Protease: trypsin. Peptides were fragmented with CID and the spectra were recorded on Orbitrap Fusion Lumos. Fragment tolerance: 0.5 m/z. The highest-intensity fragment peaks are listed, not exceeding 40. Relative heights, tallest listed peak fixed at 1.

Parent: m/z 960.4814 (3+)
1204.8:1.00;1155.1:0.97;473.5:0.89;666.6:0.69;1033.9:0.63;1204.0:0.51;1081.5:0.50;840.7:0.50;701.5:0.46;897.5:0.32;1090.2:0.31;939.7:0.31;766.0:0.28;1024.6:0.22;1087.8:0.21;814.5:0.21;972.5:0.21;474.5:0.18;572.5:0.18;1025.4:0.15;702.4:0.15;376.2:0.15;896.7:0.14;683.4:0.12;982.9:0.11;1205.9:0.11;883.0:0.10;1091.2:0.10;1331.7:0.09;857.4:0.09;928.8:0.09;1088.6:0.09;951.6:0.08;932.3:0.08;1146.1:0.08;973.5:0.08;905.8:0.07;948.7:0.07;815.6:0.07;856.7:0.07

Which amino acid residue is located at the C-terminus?
Lysine, symbol K.

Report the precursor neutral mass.
2878.422 Da, obtained as 3 × (m/z − 1.00728).

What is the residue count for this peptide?
Its length is 19 residues.

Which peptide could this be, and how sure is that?
(+229.16)-K(+229.16)C(+45.99)SYTEDAQC(+45.99)IDGTIEVPK(+229.16)
Probability: 99%

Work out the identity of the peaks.
376.2: y1+, 473.5: y2+, 572.5: y3+, 701.5: y4+, 814.5: y5+, 972.5: y7+, 1331.7: b7+, 840.7: b10++, 982.9: b13++, 1033.9: b14++, 1090.2: b15++, 1204.0: b17++, 683.4: y4-H2O+, 1024.6: b14-H2O++, 666.6: b7++ or y10-H2O++, 766.0: b9++ or y12-H2O++, 896.7: b11++ or y14++, 1087.8: y8+ or b5+, 474.5: y2+ iso1, 702.4: y4+ iso1, 815.6: y5+ iso1, 973.5: y7+ iso1